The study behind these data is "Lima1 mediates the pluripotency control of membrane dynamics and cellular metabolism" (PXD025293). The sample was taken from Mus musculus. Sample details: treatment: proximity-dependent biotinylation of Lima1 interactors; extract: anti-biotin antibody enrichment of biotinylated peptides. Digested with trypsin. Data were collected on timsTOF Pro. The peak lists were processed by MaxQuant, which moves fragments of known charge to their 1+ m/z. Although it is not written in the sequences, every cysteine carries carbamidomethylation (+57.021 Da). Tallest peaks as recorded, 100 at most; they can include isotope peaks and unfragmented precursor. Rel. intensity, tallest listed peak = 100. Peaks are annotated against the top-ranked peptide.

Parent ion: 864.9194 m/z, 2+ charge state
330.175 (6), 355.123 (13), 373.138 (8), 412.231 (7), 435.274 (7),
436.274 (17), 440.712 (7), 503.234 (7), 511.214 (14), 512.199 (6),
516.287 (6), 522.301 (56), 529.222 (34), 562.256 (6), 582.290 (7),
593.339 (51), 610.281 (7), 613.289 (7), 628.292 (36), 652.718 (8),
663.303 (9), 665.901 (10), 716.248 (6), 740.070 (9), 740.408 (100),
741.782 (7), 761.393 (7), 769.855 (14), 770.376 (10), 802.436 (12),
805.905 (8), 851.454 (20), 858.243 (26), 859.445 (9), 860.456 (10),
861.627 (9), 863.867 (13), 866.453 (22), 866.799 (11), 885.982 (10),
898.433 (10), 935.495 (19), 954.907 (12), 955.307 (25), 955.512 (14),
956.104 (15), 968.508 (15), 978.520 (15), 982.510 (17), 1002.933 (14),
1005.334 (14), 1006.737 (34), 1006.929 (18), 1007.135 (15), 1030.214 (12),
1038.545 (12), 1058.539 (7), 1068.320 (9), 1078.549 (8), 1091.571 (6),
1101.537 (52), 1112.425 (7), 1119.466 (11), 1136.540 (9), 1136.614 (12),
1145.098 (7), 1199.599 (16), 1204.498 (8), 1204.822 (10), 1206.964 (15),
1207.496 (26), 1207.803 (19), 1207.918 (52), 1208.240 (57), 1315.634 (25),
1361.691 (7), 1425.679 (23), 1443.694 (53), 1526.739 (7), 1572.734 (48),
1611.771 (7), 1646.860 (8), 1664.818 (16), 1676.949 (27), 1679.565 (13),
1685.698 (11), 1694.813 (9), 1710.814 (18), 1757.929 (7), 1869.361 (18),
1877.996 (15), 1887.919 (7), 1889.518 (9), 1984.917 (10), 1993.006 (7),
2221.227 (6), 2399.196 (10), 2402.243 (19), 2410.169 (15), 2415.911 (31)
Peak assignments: 435.274 = y3, 522.301 = y4, 593.339 = y5, 740.408 = y6, 1101.537 = y9, 1315.634 = y11, 1443.694 = y12, 1572.734 = y13, 529.222 = b5, 628.292 = b6, 968.508 = y8-H2O, 1136.614 = y10-CH4SO, 1425.679 = y12-H2O, 511.214 = b5-H2O, 512.199 = b5-NH3, 610.281 = b6-H2O, 1119.466 = b10-NH3
Proposed sequence: GVEQDVDM[Oxidation]VFASFIR, probability 99%
Molecular formula: C76H117N19O25S
Calculated mass: 1727.8189 Da
Error: +3.1 ppm
Explained intensity: 33%
Backbone bonds with an ion: 9 of 14
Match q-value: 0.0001
Species: Mus musculus
Cleavage: one end was not made by the enzyme
Order taken from the database: G1-V2, D7-V9, F13-R15